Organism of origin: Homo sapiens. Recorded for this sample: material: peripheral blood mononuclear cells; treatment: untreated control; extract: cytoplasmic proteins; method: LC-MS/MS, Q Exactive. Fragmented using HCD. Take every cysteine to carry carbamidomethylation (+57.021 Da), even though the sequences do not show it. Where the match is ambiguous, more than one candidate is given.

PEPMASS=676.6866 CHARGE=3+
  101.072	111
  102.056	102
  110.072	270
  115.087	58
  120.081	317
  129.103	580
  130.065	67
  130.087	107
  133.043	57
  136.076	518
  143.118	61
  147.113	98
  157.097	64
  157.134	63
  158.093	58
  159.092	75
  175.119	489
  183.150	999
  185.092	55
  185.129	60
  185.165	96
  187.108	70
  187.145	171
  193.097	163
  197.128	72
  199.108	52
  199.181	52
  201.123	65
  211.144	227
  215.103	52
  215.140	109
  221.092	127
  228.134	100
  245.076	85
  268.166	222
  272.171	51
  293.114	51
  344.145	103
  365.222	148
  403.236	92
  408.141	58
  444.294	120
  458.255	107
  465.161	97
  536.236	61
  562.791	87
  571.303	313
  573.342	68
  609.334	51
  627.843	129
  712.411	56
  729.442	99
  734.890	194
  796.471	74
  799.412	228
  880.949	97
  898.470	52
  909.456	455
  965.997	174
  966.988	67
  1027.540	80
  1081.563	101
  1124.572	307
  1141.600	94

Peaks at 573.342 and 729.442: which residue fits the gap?
The gap comes to 156.100. The residue that fits is arginine (R), residue mass 156.101.

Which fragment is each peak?
y(1) 175.119, y(4) 444.294, y(5) 573.342, y(6) 729.442, y(6)(2+) 365.222, y(8)(2+) 458.255, y(10) 1141.600, y(10)(2+) 571.303, y(11)(2+) 627.843, y(13)(2+) 734.890, y(14)(2+) 799.412, y(15)(2+) 880.949, y(16)(2+) 909.456, y(17)(2+) 965.997, b(2) 211.144, b(3) 268.166, y(1)-NH3 158.093, y(6)-NH3 712.411, y(8)-NH3 898.470, y(10)-NH3 1124.572, y(10)-NH3(2+) 562.791, a(2) 183.150, internal GV-CO 129.103, internal GV 157.097, internal DV-CO 187.108, internal GY-CO 193.097, internal DV 215.103, internal GY 221.092, internal ED 245.076, internal YE 293.114, internal EDV 344.145, internal YED 408.141, internal GYED 465.161, imm E 102.056, imm Y 136.076

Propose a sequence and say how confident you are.
#1 PLGYEDVIPEADREGVIR (99%)

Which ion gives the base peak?
Ion a(2) is the peak at m/z 183.150: the first 2 residues (PL), charge 1+, minus CO.

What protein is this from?
Integrin alpha-M (ITGAM, P11215), residues 265 to 282.